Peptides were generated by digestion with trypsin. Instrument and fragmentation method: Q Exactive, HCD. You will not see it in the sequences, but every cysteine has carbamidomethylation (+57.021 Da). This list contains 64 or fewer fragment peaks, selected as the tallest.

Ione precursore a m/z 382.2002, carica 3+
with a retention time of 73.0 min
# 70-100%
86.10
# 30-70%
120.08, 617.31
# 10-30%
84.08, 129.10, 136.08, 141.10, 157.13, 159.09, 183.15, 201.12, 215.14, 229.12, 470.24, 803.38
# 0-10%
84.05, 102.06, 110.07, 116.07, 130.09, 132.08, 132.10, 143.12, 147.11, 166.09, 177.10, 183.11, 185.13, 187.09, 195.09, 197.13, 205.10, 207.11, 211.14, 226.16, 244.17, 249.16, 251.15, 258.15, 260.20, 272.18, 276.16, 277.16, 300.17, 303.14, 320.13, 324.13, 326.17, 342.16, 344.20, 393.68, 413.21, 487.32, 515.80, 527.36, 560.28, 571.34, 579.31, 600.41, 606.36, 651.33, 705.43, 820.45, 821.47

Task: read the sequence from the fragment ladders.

The uncharged mass of the precursor at m/z 382.2002 (3+) is 1143.579 Da.

Reading from the C-terminal end, the y series starts at water plus a proton (19.018):
y1 147.11: +128.09 = K
y2 276.16: +129.05 = E
y3 413.21: +137.05 = H
y4 470.24: +57.03 = G
y5 617.31: +147.07 = F
y6 803.38: +186.07 = W
Last y -> MH+ (whole peptide): 341.21 = an unresolved gap

These singly charged ions give only part of the sequence: <gap 341.21>WFGHEK.

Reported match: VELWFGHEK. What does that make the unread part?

341.21 Da is VEL, whose residues add up to 341.195.
Total: 1143.571 Da calculated, 1143.579 Da from the precursor.

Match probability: 99%
Peak identities: immonium E-H2O 84.05 | immonium K-NH3 84.08 | immonium L/I 86.10 | immonium E 102.06 | immonium H 110.07 | immonium F 120.08 | y1-H2O 129.10 | y1-NH3 130.09 | y1 147.11 | immonium W 159.09 | FG-CO internal 177.10 | GH internal 195.09 | a2 201.12 | FG internal 205.10 | y3(2+) 207.11 | b2 229.12 | y2-H2O 258.15 | LW-CO internal 272.18 | y2 276.16 | LW internal 300.17 | GHE internal 324.13 | FGH internal 342.16 | y6-NH3(2+) 393.68 | y3 413.21 | y4 470.24 | y5 617.31 | y6 803.38